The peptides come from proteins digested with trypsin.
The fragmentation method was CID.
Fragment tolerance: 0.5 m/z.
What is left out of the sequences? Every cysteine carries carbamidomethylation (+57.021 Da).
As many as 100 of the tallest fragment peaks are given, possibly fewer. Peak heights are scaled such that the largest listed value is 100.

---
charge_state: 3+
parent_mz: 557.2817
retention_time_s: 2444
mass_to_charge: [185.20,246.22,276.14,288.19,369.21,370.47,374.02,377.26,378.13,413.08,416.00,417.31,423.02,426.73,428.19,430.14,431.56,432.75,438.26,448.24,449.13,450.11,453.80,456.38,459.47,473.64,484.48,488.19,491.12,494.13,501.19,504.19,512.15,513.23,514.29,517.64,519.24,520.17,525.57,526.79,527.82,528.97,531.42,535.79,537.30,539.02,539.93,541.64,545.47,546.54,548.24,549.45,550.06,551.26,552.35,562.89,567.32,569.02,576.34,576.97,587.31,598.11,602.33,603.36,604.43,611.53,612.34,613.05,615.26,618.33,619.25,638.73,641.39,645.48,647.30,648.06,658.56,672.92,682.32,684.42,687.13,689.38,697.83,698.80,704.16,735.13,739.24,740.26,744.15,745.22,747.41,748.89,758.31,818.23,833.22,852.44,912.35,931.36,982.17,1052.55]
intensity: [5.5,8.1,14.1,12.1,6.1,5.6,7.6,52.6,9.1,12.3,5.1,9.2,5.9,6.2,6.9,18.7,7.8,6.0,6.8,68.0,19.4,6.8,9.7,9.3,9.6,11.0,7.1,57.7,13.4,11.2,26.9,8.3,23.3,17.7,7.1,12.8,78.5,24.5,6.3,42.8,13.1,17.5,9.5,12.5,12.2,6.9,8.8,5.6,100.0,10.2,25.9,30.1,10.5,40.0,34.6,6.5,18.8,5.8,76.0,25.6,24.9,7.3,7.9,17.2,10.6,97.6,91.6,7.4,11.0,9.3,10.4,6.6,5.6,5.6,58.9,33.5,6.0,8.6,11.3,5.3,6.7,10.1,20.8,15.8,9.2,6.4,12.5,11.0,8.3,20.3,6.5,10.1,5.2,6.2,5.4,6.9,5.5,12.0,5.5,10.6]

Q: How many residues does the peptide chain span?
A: The peptide is 15 residues long.

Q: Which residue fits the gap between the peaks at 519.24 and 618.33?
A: The residue mass of valine (V) is 99.07, which matches the gap of 99.09.

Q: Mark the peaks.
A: y2 +TR at 276.14, y3 +T at 377.26, y4 +A at 448.24, y5 +A at 519.24, y6 +V at 618.33, b7 at 852.44, b7²⁺ at 426.73, b9 +AE at 1052.55, b9²⁺ at 526.79, b10²⁺ +V at 576.34, b11²⁺ +A at 611.53, b12²⁺ +A at 647.30, b13²⁺ +T at 697.83, precursor-H2O³⁺ at 551.26, y3 M+1 at 378.13, y4 M+1 at 449.13, y5 M+1 at 520.17

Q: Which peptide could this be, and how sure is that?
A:
  WLHDNVSAEVAATTR: 99%